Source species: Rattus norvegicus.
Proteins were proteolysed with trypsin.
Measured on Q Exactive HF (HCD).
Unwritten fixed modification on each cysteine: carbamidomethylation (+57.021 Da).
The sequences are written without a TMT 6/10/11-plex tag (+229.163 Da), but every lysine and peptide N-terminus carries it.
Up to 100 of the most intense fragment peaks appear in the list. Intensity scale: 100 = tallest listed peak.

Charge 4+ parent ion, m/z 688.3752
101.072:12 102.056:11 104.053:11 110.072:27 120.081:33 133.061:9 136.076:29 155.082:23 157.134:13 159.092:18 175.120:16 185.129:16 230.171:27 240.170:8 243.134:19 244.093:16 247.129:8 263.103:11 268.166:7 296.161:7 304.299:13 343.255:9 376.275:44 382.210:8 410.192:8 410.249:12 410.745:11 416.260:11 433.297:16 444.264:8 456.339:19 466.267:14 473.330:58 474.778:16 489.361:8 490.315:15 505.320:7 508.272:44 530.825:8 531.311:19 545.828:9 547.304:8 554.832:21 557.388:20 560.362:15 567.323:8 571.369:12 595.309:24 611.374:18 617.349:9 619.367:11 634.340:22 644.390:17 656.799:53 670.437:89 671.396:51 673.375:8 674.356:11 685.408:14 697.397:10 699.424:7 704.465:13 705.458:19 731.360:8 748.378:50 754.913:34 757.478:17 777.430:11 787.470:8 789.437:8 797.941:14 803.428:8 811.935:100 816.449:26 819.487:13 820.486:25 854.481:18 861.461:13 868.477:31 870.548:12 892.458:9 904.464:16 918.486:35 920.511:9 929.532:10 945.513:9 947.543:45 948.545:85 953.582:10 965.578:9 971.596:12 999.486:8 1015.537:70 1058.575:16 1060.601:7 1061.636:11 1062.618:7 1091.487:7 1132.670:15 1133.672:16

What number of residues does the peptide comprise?
Residue count: 23.

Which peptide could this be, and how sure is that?
VDSILLTHIGDDNLPGINSMLQR (99%)

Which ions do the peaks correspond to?
  811.935 b13(2+)
  1015.537 y9
  748.378 y6
  508.272 y9(2+)
  918.486 y8
  754.913 b12(2+)
  868.477 b14(2+)
  110.072 immonium H
  230.171 tag ion
  634.340 y5
  554.832 b8(2+)
  611.374 b9(2+)
  644.390 b4
  175.120 y1
  861.461 y7
  870.548 b6
  971.596 b7
  101.072 immonium Q
  104.053 immonium M
  416.260 y3
  697.397 b11(2+)
  953.582 b7-H2O
  945.513 b16(2+)
  545.828 b8-H2O(2+)
  547.304 y4
  803.428 b13-NH3(2+)
  444.264 b2
  382.210 internal-NLPG
  731.360 y6-NH3
  268.166 internal-LPG

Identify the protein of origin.
Microtubule-associated protein 1B (Map1b, P15205), residues 304 to 326.

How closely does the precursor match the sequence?
The calculated m/z comes out at 688.3732, for an error of +3.0 ppm.